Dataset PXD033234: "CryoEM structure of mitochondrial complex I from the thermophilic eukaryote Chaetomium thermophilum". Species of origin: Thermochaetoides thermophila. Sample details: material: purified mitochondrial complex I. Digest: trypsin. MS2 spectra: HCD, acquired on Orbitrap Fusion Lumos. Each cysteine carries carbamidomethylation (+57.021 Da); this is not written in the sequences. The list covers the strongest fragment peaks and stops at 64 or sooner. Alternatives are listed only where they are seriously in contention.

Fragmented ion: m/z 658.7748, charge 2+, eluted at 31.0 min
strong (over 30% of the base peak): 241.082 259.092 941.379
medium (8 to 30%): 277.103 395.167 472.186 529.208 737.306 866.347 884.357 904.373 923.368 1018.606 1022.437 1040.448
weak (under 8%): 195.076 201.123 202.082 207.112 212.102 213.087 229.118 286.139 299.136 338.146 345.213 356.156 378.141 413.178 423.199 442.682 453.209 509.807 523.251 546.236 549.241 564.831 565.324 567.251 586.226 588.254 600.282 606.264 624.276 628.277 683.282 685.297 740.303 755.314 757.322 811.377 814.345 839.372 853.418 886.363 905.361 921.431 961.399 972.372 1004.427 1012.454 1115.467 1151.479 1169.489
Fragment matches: 201.123 (internal VE-CO), 202.082 (b3), 212.102 (internal GGP), 229.118 (internal VE), 259.092 (y2-H2O), 277.103 (y2), 286.139 (internal EGV), 299.136 (b4), 338.146 (b5-H2O), 356.156 (b5), 395.167 (b6-H2O), 413.178 (b6), 423.199 (internal PGGPGG), 472.186 (internal PGGME), 529.208 (internal PGGMEG), 549.241 (b8-H2O), 567.251 (b8), 606.264 (b9-H2O), 624.276 (b9), 737.306 (b10-H2O), 755.314 (b10), 866.347 (b11-H2O), 884.357 (b11), 886.363 (y9-H2O), 904.373 (y9), 923.368 (b12-H2O), 941.379 (b12), 961.399 (y10), 1012.454 (a13), 1022.437 (b13-H2O), 1040.448 (b13), 1115.467 (y12), 1151.479 (b14-H2O), 1169.489 (b14)
First choice: SGGPGGPGGMEGVEE [very high]
Chemical formula: C52H81N15O23S
Theoretical neutral mass: 1315.5350 Da
Precursor error: +0.0 ppm
Share of listed intensity explained: 69%
Backbone bonds with an ion: 11 of 14
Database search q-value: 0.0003
Source protein: T-complex protein 1 subunit zeta (CTHT_0019120, G0S2Z9)
Location: 532-546
Neutral mass: 1315.535 Da
Order taken from the database: S1-G3, P7-G8